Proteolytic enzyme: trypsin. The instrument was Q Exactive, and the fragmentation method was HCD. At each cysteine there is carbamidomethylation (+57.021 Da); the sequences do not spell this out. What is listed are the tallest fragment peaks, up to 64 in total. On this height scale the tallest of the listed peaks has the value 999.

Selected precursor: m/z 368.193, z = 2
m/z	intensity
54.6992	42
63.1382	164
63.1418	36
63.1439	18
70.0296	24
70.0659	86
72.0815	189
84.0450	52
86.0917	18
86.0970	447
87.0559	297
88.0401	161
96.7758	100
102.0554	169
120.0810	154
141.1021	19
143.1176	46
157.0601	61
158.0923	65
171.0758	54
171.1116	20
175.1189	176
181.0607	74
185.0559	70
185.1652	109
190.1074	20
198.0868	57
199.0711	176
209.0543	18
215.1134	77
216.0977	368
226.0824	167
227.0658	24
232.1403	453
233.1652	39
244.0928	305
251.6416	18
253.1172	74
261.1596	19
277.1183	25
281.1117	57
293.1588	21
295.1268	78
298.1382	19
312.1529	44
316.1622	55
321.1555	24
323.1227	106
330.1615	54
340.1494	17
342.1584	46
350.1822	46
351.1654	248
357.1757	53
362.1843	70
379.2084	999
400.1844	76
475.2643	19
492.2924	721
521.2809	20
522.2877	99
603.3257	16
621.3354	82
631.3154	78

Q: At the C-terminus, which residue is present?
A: R = arginine.

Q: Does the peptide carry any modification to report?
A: No reportable modification.

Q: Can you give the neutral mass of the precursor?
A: 734.371 Da, where the mass equals 2 times (m/z − 1.00728).

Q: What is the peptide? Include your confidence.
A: GADIFGR, 90%

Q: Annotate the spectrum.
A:
immonium L/I 86.0970
immonium D 88.0401
immonium F 120.0810
y1-NH3 158.0923
y1 175.1189
y2-NH3 215.1134
a3 216.0977
b3-H2O 226.0824
y2 232.1403
IF-CO internal 233.1652
b3 244.0928
IF internal 261.1596
b4 357.1757
y3-NH3 362.1843
y3 379.2084
y4-NH3 475.2643
y4 492.2924

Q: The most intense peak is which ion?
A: For m/z 379.2084, the assignment is y3: the last 3 residues (FGR), charge 1+.

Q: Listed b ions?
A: b3 and b4.